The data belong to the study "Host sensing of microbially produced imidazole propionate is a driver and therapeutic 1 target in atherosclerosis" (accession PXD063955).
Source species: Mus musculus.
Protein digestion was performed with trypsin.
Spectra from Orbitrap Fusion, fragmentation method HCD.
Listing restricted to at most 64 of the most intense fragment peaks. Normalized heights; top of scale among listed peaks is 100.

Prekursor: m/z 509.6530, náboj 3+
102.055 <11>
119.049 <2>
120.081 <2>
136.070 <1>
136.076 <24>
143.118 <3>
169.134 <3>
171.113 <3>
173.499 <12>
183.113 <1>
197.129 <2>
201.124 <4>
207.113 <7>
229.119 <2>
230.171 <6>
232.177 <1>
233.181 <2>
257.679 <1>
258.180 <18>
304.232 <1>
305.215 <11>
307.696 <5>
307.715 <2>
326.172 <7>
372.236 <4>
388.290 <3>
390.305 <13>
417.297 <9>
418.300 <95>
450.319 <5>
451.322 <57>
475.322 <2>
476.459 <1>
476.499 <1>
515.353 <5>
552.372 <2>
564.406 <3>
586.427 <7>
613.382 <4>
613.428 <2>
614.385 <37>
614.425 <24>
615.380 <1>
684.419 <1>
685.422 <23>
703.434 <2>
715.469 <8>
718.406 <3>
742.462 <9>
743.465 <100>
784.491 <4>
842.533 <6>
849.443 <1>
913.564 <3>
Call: [TMTpro]-LPVEVAYK[TMTpro] (confidence 99%)
Mods: a TMTpro tag on the N-terminus and a TMTpro tag on K8; Mass error: +0.4 ppm; Share of listed intensity explained: 81%; Bond coverage: 7 of 7; Protein: Plectin (Plec, Q9QXS1); Protein positions: 4205-4212; Protein's organism: Mus musculus; Precursor neutral mass: 1525.937 Da; Stretches of unproven order: none
Ions assigned: 743.465 = b4, 418.300 = b1, 451.322 = y1, 614.385 = y2, 614.425 = b3, 136.076 = imm(Y), 685.422 = y3, 390.305 = a1, 102.055 = imm(E), 305.215 = cleaved tag, 715.469 = a4, 326.172 = internal PVE, 586.427 = a3, 842.533 = b5, 307.696 = y2++, 515.353 = b2, 201.124 = internal VE-CO, 784.491 = y4, 913.564 = b6, 169.134 = internal PV-CO, 143.118 = internal VA-CO, 171.113 = internal VA, 197.129 = internal PV, 229.119 = internal VE